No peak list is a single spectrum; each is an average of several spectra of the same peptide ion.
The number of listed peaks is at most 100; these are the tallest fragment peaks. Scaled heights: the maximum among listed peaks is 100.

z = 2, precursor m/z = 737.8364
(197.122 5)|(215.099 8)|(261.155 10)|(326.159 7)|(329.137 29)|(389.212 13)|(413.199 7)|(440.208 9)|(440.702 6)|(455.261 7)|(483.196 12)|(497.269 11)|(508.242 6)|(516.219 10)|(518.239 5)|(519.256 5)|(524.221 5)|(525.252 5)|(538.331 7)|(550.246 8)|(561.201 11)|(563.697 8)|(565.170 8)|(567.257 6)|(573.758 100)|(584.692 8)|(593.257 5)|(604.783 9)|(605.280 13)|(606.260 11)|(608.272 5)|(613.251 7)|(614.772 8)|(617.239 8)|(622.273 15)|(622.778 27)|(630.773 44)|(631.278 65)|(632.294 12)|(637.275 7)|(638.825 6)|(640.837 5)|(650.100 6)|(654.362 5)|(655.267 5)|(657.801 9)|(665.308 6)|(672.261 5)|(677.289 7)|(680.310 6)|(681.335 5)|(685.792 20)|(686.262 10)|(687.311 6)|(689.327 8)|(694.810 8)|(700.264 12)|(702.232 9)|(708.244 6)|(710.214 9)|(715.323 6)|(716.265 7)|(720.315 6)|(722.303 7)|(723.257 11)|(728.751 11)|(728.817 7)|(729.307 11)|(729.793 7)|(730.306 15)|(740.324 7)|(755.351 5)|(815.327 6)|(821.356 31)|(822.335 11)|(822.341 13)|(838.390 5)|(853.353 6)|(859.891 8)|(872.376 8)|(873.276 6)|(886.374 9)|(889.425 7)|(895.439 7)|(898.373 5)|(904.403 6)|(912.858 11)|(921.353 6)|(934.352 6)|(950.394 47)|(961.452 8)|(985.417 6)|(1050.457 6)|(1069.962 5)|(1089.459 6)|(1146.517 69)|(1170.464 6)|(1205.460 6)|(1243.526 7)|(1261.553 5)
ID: DVNPVETDSEQNK
Estimated confidence: 99%
Alternatives: none found
Modifications: none
Calculated mass: 1473.6583 Da
Matched intensity: 49%
Cleavages seen: 10 of 12
Order taken from the database: P4-V5, N12-K13
Assigned peaks:
197.122,int PV
215.099,b2
261.155,y2
329.137,b3
389.212,y3
440.208,int NPVE
497.269,a5
508.242,b5-NH3
516.219,y9-H2O++
518.239,y4
525.252,b5
573.758,y10++
605.280,y5
622.273,y11-NH3++
630.773,y11++
631.278,y11++ 13C
637.275,b6-NH3
680.310,y12++
720.315,y6
728.817,parent-H2O++
729.307,parent-NH3++
755.351,b7
821.356,y7
853.353,b8-NH3
950.394,y8
1146.517,y10
1243.526,y11-NH3

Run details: Organism: Zea mays. The experiment used CID for fragmentation.